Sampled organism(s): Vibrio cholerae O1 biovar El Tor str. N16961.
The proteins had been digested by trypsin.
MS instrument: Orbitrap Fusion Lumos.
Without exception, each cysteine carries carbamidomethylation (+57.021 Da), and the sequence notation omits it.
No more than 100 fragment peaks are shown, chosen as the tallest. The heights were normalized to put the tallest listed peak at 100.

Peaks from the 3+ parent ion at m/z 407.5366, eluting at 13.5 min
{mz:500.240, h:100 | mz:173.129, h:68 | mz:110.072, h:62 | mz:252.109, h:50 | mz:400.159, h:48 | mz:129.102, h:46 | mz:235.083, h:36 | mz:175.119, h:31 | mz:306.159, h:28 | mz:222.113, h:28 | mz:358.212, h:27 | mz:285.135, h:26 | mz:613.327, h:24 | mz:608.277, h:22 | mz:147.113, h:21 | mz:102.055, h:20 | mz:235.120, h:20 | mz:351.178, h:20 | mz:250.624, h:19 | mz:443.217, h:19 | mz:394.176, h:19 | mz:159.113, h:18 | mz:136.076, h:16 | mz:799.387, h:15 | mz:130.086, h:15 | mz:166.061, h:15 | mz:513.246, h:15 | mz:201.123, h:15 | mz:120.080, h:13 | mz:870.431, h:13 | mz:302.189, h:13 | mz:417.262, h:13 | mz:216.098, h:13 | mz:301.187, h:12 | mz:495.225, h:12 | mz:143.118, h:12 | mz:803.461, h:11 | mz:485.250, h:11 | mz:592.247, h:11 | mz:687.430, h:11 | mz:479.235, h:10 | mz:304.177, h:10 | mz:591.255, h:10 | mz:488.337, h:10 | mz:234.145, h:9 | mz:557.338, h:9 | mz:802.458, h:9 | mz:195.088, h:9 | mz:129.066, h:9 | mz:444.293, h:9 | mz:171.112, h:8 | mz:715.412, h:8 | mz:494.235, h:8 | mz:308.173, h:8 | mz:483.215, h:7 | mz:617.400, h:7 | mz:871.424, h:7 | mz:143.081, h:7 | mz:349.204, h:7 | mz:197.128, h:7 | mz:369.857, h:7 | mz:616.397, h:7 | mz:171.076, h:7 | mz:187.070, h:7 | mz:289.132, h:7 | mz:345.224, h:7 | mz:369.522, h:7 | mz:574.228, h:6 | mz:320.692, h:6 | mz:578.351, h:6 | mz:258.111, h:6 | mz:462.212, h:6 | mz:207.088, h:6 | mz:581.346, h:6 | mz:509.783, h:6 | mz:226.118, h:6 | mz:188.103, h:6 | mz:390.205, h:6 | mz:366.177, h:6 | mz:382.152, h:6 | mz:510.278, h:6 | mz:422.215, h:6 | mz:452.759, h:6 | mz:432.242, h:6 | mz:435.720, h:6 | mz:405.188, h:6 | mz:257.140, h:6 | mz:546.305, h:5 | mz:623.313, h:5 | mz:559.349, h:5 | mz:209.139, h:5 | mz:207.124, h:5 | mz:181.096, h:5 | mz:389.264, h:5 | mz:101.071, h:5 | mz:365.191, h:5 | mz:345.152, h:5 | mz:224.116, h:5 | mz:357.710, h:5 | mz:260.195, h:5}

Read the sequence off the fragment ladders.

The precursor sits at m/z 407.5366 with charge 3+, so the neutral mass is 1219.588 Da.

The y-ion series, read from the C-terminus, with a start of 19.018 (water plus a proton):
y1 175.119: +156.101 = R
y2 306.159: +131.040 = M
y3 443.217: +137.058 = H
y4 500.240: +57.023 = G
y5 613.327: +113.087 = L/I
y(n) 799.387: +186.060 = a gap (could be W, or A + D, or E + G, in either order)
y(n) 870.431: +71.044 = A
From the final y ion to the whole peptide (MH+): 350.16 = an unresolved gap

Starting from a proton (1.007), the b series reads from the N-terminus:
b2 252.109: +251.102 = a gap (could be H + N, in either order)
b3 351.178: +99.069 = V
b4 422.215: +71.037 = A
b5 479.235: +57.020 = G
b6 608.277: +129.042 = E

Putting the steps together: (251.102 Da)VAGELGHMR. This is not a full sequence. I and L are not distinguished.

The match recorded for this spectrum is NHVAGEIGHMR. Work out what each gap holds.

The gap of 251.102 is NH, calculated 251.102.
Calculated mass 1219.588 Da; observed 1219.588 Da.

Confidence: 99%
Labelled peaks:
175.119  y1
306.159  y2
443.217  y3
222.113  y3++
500.240  y4
250.624  y4++
613.327  y5
799.387  y7
870.431  y8
435.720  y8++
485.250  y9++
369.522  y10+++
252.109  b2
351.178  b3
422.215  b4
479.235  b5
608.277  b6
289.132  y2-NH3
483.215  y4-NH3
235.083  b2-NH3
405.188  b4-NH3
462.212  b5-NH3
591.255  b6-NH3
224.116  a2
258.111  int. AGE
308.173  int. HVA
365.191  int. HVAG
102.055  immonium E
110.072  immonium H
369.857  y10+++ iso1